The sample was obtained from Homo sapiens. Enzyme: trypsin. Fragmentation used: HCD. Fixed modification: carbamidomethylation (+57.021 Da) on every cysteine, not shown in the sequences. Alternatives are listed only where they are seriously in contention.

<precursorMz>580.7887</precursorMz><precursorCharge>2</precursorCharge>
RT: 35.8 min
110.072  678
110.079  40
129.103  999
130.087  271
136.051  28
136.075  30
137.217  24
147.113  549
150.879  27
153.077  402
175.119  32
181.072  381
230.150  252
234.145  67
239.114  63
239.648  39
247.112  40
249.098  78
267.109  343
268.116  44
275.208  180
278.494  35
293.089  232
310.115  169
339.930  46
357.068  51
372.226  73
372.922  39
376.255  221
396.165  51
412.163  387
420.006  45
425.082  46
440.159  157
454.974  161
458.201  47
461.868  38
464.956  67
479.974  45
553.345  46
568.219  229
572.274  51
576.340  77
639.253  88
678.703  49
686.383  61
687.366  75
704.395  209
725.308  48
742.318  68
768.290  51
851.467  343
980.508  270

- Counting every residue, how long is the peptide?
  9 residues.

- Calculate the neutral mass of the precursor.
  1159.563 Da, i.e. (m/z − 1.00728) × 2.

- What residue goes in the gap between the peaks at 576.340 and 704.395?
  gap=128.055; residue=glutamine (Q); residue mass=128.059

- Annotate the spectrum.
  y1 147.113, y2 275.208, y3 376.255, y5 576.340, y6 704.395, y7 851.467, y8 980.508, b1 181.072, b2 310.115, y1-H2O 129.103, y1-NH3 130.087, y6-H2O 686.383, y6-NH3 687.366, b4-NH3 568.219, b5-NH3 639.253, b6-NH3 768.290, a1 153.077, precursor-NH3++ 572.274, int TK 230.150, imm H 110.072

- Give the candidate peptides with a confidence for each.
    (carb)-HEFQAETKK (prob. 99%)